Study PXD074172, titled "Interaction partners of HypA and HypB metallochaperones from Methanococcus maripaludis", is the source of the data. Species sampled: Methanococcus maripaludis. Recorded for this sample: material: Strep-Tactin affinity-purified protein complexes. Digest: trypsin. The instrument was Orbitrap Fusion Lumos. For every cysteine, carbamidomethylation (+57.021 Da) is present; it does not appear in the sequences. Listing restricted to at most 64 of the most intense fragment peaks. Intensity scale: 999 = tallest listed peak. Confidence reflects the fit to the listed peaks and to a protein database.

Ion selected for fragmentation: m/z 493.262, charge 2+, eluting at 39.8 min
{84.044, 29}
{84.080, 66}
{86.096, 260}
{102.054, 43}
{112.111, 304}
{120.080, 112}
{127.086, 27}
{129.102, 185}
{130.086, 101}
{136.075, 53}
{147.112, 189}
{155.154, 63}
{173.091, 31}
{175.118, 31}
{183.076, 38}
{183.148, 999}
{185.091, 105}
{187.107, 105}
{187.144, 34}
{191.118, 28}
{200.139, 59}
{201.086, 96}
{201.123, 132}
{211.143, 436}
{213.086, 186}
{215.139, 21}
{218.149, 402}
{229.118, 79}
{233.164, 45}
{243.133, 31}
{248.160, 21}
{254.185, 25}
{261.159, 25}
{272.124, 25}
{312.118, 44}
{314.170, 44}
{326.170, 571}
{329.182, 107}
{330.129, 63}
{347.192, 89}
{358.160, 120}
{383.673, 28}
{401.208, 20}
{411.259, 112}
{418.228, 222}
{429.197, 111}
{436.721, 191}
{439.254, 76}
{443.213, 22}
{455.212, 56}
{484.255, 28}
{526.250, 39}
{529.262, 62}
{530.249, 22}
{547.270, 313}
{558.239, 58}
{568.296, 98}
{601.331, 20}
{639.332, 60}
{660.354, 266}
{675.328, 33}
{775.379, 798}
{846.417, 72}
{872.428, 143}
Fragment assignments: a_2 at 183.148 | y_7 at 775.379 | b_3 at 326.170 | b_2 at 211.143 | y_2 at 218.149 | y_5 at 547.270 | a_1 at 112.111 | y_6 at 660.354 | imm. L/I at 86.096 | y_4 at 418.228 | y_1 at 147.112 | y_1-H2O at 129.102 | y_2-NH3 at 201.123 | int(DIE) at 358.160 | a_4 at 411.259 | int(ADIE) at 429.197 | y_3-H2O at 329.182 | y_1-NH3 at 130.086 | b_5 at 568.296 | int(EA) at 201.086 | y_3 at 347.192 | int(DI) at 229.118 | b_4 at 439.254 | y_8 at 846.417 | imm. K-NH3 at 84.080 | int(EAE) at 330.129 | y_5-H2O at 529.262 | b_6 at 639.332 | y_2-H2O at 200.139 | int(EAE-H2O) at 312.118 | int(IEA) at 314.170 | imm. E at 102.054 | int(EA-H2O) at 183.076 | int(EA-CO) at 173.091 | int(IE) at 243.133 | imm. E-H2O at 84.044 | precursor-H2O^2+ at 484.255 | int(AEA) at 272.124 | int(IEAE) at 443.213 | y_5-NH3 at 530.249 | int(IE-CO) at 215.139
Possible peptides:
1. (+26.02)-LADIEAEAK, probability 90%
Modifications: an acetaldehyde adduct on the N-terminus
Bonds covered: 8 of 8
Measured neutral mass: 984.509 Da